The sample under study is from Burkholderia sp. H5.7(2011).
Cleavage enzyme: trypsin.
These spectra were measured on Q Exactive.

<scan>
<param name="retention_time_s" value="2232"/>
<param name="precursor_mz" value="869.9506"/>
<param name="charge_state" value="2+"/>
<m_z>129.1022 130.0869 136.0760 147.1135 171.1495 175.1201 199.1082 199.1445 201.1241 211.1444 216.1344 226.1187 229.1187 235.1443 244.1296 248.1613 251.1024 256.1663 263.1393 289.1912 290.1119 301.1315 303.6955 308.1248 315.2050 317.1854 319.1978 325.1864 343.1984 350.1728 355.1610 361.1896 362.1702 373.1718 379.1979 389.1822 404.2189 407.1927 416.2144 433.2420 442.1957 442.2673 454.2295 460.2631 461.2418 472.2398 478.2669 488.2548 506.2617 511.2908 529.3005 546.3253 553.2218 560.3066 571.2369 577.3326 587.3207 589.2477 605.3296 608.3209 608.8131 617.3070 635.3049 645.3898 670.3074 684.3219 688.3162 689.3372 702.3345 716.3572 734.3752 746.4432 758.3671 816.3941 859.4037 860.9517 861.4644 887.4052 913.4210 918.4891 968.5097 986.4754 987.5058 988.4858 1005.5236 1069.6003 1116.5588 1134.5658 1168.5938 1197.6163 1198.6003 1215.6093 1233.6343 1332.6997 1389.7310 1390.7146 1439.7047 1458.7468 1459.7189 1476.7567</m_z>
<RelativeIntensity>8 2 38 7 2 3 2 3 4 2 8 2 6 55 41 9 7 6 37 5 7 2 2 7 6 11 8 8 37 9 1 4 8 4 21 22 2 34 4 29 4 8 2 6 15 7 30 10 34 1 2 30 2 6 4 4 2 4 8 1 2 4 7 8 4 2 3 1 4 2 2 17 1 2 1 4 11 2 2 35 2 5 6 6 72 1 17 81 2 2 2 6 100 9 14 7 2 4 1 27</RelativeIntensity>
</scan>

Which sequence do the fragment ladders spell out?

At charge 2+, a precursor m/z of 869.9506 gives a neutral mass of 1737.887 Da.

The y ladder begins at 19.018 (water plus a proton) and is read from the C-terminus:
y1 147.1135: +128.0957 = K
y2 248.1613: +101.0478 = T
y3 319.1978: +71.0365 = A
y4 433.2420: +114.0442 = N
y5 546.3253: +113.0833 = L/I
y6 645.3898: +99.0645 = V
y7 746.4432: +101.0534 = T
y8 861.4644: +115.0212 = D
y9 918.4891: +57.0247 = G
y10 1005.5236: +87.0345 = S
y11 1134.5658: +129.0422 = E
y12 1233.6343: +99.0685 = V
y13 1332.6997: +99.0654 = V
y14 1389.7310: +57.0313 = G
y15 1476.7567: +87.0257 = S
Whole peptide (MH+) minus the last y ion: 262.14 = perhaps V + Y (order unknown)

Here is the b series, read from the N-terminus and starting from a proton (1.007):
b2 263.1393: +262.1320 = perhaps V + Y (order unknown)
b3 350.1728: +87.0335 = S
b4 407.1927: +57.0199 = G
b5 506.2617: +99.0690 = V
b6 605.3296: +99.0679 = V
b7 734.3752: +129.0456 = E

These singly charged ions give only part of the sequence: [gap 262.1320]SGVVESGDTVLNATK. Read L as L or I.

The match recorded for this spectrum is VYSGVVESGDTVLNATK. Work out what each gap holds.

262.1320: VY, 262.132 by calculation
Whole peptide: calculated 1737.878 Da, measured 1737.887.

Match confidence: 99%
Fragment matches: {"147.11": "y1 +K", "248.16": "y2 +T", "319.20": "y3 +A", "433.24": "y4 +N", "546.33": "y5 +L", "645.39": "y6 +V", "746.44": "y7 +T", "861.46": "y8 +D", "918.49": "y9 +G", "1005.52": "y10 +S", "1134.57": "y11 +E", "1233.63": "y12 +V", "1332.70": "y13 +V", "1389.73": "y14 +G", "1476.76": "y15 +S", "263.14": "b2 +VY", "350.17": "b3 +S", "407.19": "b4 +G", "506.26": "b5 +V", "605.33": "b6 +V", "734.38": "b7 +E", "129.10": "y1-H2O", "130.09": "y1-NH3", "416.21": "y4-NH3", "529.30": "y5-NH3", "987.51": "y10-H2O", "988.49": "y10-NH3", "1116.56": "y11-H2O", "608.32": "y12-H2O++", "608.81": "y12-NH3++", "1458.75": "y15-H2O", "1459.72": "y15-NH3", "389.18": "b4-H2O", "488.25": "b5-H2O", "587.32": "b6-H2O", "716.36": "b7-H2O", "235.14": "a2", "379.20": "a4", "478.27": "a5", "577.33": "a6", "860.95": "parent-H2O++", "171.15": "int(VV-CO)", "199.14": "int(VV)", "201.12": "int(TV)", "226.12": "int(SGV-H2O)", "229.12": "int(VE)", "244.13": "int(SGV)", "251.10": "int(YS)", "256.17": "int(GVV)", "290.11": "int(YSG-H2O)", "308.12": "int(YSG)", "343.20": "int(SGVV)", "373.17": "int(VESG)", "136.08": "Imm-Y"}